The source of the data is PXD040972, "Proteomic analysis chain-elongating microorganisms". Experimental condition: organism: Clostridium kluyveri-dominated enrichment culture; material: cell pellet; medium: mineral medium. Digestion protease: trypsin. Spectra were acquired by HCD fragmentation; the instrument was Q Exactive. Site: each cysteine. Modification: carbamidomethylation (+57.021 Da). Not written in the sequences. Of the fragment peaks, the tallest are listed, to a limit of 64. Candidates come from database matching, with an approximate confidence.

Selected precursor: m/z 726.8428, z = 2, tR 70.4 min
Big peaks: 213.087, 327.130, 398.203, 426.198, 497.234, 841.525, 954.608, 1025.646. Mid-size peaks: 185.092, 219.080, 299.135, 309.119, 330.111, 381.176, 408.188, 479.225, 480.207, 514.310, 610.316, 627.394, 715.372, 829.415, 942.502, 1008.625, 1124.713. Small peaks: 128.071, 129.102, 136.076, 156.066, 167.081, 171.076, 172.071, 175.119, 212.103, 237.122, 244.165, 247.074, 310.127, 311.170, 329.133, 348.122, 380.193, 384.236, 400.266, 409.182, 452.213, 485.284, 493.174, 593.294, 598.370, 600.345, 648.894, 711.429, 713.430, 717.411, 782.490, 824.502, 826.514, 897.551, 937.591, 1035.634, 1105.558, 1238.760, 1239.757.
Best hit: DMTYLNPVTNER
Confidence: 90%
Alternatives: -
Elemental formula: C61H97N17O22S; Calculated monoisotopic mass: 1451.6715 Da; Precursor mass error: -0.3 ppm; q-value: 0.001
Fragment annotation:
mz,ion
715.37,y6+
829.42,y7+
330.11,b3-H2O+
942.50,y8+
219.08,a2+
247.07,b2+
136.08,immonium Y
348.12,b3+
1105.56,y9+
493.17,b4-H2O+
175.12,y1+